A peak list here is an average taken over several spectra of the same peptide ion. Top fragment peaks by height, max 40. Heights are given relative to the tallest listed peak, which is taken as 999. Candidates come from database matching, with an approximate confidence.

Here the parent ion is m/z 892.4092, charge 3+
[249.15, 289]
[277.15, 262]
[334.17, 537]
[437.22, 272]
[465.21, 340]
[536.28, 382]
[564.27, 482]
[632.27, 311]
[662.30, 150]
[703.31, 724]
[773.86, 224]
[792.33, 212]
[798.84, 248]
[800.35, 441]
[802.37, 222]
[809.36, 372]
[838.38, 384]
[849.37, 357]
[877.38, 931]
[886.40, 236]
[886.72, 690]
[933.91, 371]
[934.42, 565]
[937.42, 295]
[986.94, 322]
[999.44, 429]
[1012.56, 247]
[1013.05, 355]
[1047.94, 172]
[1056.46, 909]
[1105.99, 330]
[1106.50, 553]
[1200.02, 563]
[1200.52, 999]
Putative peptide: YLGMVNMIGTHFEENHVATGFGNH
Match probability: 0.90
PTMs: none
Theoretical neutral mass: 2674.2057 Da
Share of listed intensity explained: 86%
Cleavages seen: 10 of 23
Order taken from the database: Y1-L2, G9-H16, T19-H24
Marked peaks:
1200.52 → b11-NH3
877.38 → y16^2
1056.46 → y19^2
703.31 → y7
886.72 → parent-NH3^3
934.42 → y17^2 isotope
1200.02 → y22^2
1106.50 → y20^2 isotope
334.17 → b3
564.27 → b5
800.35 → y22^3
999.44 → y18^2
536.28 → a5
809.36 → b7
933.91 → y17^2
465.21 → b4
1105.99 → y20^2
986.94 → b17^2
632.27 → y6
937.42 → b16^2
249.15 → a2
437.22 → a4
277.15 → b2
886.40 → parent-H2O^3
802.37 → y8
792.33 → b7-NH3
1047.94 → y19-NH3^2

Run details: Organism: Zea mays. Peptide fragmentation: CID.